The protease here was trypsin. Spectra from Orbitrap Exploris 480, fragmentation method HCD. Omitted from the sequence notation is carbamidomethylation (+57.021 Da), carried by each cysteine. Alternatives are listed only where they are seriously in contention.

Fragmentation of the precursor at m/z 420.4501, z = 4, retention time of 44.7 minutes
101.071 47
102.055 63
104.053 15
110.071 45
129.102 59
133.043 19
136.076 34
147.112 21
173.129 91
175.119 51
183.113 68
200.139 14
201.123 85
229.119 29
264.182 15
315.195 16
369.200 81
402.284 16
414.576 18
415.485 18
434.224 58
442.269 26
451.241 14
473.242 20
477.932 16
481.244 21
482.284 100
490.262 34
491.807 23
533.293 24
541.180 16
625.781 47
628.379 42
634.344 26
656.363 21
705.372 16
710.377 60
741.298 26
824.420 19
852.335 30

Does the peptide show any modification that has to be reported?
None.

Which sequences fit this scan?
1. VESLCEHNPMLGHR (prob. 99%)

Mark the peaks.
102.055: imm E
104.053: imm M
110.071: imm H
133.043: imm C(cam)
175.119: y1
201.123: a2
229.119: b2
369.200: y3
481.244: y8^2
482.284: y4
541.180: CEHN internal
625.781: y10^2
710.377: y6
824.420: y7
Looks chimeric with: AKEIIATVSAEK (3+), giving y1 147.112, b2 200.139, y4 434.224, b4 442.269, y5 533.293, y6 634.344